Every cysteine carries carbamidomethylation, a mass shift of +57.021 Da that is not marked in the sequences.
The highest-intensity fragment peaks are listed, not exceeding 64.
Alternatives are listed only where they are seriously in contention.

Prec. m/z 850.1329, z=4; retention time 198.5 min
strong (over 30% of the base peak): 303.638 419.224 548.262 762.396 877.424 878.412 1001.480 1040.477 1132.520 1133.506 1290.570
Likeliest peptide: TSIEDLIDNMLAAMDTNMQSYYDTIESQGK (90%)
Chemical formula: C142H225N35O55S3; Error: -0.7 ppm; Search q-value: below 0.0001; Taxon: Streptococcus mutans; Precursor neutral mass: 3396.502 Da; Residues the ladder does not order: T1-N9, L11-Q19, S20-Y21, T24-I25, S27-K30
Ion assignments: 419.224 [y4]; 548.262 [y5]; 762.396 [y7]; 877.424 [y8]; 1001.480 [b9]; 1040.477 [y9]; 1132.520 [b10]; 1133.506 [y20²⁺]; 1290.570 [y11]

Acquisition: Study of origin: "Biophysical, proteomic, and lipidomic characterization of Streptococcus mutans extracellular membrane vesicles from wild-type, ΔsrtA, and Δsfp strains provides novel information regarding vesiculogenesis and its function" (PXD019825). The sample was sourced from Streptococcus mutans serotype C. Experimental condition: material: cytoplasmic membrane; medium: Terleckyj defined medium; genotype: srtA deletion. The proteins were cleaved with trypsin. Source instrument: Q Exactive HF.